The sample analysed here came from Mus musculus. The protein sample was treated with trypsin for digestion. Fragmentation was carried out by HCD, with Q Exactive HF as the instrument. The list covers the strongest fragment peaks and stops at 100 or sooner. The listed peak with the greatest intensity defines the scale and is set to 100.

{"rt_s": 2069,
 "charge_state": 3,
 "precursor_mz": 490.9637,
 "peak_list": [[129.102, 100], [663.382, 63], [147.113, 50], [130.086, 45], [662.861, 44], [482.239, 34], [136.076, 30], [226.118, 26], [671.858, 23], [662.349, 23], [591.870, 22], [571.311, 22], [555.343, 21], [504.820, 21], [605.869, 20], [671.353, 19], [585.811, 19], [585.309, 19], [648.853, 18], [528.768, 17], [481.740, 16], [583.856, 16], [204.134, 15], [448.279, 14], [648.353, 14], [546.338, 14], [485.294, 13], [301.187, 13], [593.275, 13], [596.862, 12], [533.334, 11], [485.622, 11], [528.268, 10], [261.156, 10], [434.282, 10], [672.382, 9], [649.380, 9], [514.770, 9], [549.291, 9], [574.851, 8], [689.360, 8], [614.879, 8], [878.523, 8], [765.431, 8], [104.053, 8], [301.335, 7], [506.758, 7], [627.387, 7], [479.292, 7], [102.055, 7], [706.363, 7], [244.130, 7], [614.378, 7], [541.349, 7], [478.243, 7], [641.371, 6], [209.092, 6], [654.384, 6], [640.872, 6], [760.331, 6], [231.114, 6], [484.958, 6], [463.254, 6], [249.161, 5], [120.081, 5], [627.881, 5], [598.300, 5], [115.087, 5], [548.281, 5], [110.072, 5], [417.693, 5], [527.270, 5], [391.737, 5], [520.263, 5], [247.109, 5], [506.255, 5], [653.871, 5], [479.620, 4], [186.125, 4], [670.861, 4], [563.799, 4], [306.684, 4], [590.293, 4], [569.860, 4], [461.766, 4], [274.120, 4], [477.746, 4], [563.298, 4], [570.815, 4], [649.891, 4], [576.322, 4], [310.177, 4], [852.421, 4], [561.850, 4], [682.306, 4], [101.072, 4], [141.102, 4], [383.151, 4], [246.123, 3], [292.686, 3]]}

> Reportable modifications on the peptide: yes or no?
No, none to report.

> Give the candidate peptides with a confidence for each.
1) VARREIGILTTNK: firm

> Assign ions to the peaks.
147.11: y1, 261.16: y2, 463.25: y4, 306.68: b5(2+), 391.74: b7(2+), 448.28: b8(2+), 504.82: b9(2+), 555.34: b10(2+), 605.87: b11(2+), 129.10: y1-H2O, 130.09: y1-NH3, 244.13: y2-NH3, 765.43: b7-NH3, 878.52: b8-NH3, 546.34: b10-H2O(2+), 596.86: b11-H2O(2+), 654.38: b12-NH3(2+), 484.96: p-H2O(3+), 485.29: p-NH3(3+), 102.06: imm(E)

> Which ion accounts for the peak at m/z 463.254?
The ion at m/z 463.254 is y4, corresponding to the last 4 residues (TTNK), charge 1+.